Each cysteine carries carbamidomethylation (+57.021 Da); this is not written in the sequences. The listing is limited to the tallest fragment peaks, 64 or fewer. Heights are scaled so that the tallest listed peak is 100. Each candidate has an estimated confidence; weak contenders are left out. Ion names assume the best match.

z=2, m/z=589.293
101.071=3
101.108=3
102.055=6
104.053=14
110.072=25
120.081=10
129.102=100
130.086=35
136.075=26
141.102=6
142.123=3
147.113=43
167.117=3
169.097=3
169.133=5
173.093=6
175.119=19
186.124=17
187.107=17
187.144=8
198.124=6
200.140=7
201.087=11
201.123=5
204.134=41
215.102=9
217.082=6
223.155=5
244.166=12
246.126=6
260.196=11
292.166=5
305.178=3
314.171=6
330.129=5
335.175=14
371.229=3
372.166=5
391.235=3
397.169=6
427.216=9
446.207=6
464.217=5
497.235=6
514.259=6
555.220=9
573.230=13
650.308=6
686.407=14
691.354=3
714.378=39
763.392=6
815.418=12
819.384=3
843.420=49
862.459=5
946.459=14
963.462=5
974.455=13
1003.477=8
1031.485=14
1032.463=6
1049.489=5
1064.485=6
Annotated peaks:
K immonium	101.108
E immonium	102.055
M immonium	104.053
y1-H2O	129.102
y1-NH3	130.086
y1	147.113
y2-H2O	186.124
y2-NH3	187.107
a2	187.144
y2	204.134
y3	335.175
y4-H2O	446.207
y4	464.217
internal-RLDE	514.259
b6	714.378
b7	843.420
y8	963.462
b8	974.455
b9	1031.485
Candidate: LTDRLDEMGK
How sure: 90%
Explained intensity: 55%; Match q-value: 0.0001; Protein match: Nucleoporin NSP1 (NCU02808, Q7SEK6); Protein's organism: Neurospora crassa; Order not shown by the fragments: L1-T2, D3-D6

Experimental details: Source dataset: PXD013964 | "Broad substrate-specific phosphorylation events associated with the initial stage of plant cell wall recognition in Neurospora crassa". This one is from Neurospora crassa. Conditions of this sample: strain: FGSC 2489; genotype: wild type; medium: Vogel's salts, pre-grown on 2% sucrose; treatment: glucomannodextrins; dose: 2 mM; time: 2 minute. Enzyme: trypsin. Which instrument? Q Exactive.